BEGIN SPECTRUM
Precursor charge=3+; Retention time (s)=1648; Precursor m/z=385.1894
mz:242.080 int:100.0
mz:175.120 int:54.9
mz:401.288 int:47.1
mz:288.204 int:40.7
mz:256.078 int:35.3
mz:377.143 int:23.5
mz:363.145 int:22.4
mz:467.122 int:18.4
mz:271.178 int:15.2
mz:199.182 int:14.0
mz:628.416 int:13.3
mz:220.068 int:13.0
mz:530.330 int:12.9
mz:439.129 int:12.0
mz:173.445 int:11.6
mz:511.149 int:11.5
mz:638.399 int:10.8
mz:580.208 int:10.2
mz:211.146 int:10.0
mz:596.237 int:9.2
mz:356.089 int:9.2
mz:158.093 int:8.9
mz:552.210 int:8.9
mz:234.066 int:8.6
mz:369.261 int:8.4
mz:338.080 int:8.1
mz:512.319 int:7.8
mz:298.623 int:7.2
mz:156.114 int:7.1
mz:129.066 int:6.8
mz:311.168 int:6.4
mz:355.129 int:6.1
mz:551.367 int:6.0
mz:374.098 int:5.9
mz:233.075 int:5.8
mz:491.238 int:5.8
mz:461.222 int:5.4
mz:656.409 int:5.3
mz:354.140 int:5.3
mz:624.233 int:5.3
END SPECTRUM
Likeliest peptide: GANTEIELIR, carrying a calcium ion in place of two protons (+37.947 Da) at an undetermined site, probability 90%
Observed mass: 1152.546 Da
Annotated peaks: b2 at 129.066 | y1-NH3 at 158.093 | y1 at 175.120 | y2-NH3 at 271.178 | y2 at 288.204 | y3 at 401.288 | b5 at 511.149 | y4-H2O at 512.319 | y4 at 530.330 | a6 at 596.237 | b6 at 624.233

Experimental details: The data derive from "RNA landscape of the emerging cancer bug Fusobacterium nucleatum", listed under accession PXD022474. Species sampled: Fusobacterium nucleatum subsp. nucleatum ATCC 23726. Protein digestion was performed with trypsin. Tandem mass spectra were obtained on Orbitrap Fusion by means of HCD fragmentation.